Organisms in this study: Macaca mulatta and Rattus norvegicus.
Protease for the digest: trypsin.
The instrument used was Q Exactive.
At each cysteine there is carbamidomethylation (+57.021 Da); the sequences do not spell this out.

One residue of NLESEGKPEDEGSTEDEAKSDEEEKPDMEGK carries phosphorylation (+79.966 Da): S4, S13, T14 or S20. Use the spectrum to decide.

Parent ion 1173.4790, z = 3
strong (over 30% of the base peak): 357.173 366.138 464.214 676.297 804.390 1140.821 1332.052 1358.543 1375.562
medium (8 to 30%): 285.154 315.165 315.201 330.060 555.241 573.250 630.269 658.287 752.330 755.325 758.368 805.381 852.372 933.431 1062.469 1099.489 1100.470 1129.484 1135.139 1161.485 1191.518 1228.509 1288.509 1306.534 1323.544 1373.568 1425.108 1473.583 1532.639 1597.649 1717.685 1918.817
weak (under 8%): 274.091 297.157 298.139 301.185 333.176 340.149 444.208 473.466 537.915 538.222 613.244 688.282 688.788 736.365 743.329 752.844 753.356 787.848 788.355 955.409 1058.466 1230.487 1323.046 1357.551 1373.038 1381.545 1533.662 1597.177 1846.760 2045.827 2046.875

The site of modification is S20; the peptide is NLESEGKPEDEGSTEDEAKS[Phospho]DEEEKPDMEGK. Supporting ion data: b_16 at 1717.685, b_17 at 1846.760 and y_17 at 2045.827. Fit: S20, not T14. There is a fit between b_16 at 1717.685, b_17 at 1846.760 and y_17 at 2045.827 and S20, and none between b_16 at 1717.685, b_17 at 1846.760 and y_17 at 2045.827 and S13. Localization to S20 is in line with b_7 at 758.368, b_10 at 1099.489 and y_26 2+ at 1473.583; localization to S4 is not.

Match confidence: firm
Fragment ions:
- 315.165: y_3-H2O
- 333.176: y_3
- 340.149: b_3-NH3
- 357.173: b_3
- 444.208: b_4
- 464.214: y_4
- 555.241: b_5-H2O
- 573.250: b_5
- 613.244: b_6-NH3
- 630.269: b_6
- 658.287: y_6-H2O
- 676.297: y_6
- 688.282: y_12-H3PO4 2+
- 688.788: y_12-H3PO4 2+ M+1
- 752.330: y_13-H3PO4 2+
- 758.368: b_7
- 787.848: y_14-H3PO4 2+
- 788.355: y_14-H3PO4 2+ M+1
- 804.390: y_7
- 852.372: y_15-H3PO4 2+
- 933.431: y_8
- 1062.469: y_9
- 1099.489: b_10
- 1140.821: parent-H3PO4 3+
- 1161.485: y_21-H3PO4 2+
- 1191.518: y_10
- 1228.509: b_11
- 1306.534: y_11
- 1332.052: y_24-H3PO4 2+
- 1375.562: y_12-H3PO4
- 1473.583: y_26 2+
- 1532.639: y_28-H3PO4 2+
- 1597.177: y_29-H3PO4 2+
- 1717.685: b_16
- 1846.760: b_17
- 2045.827: y_17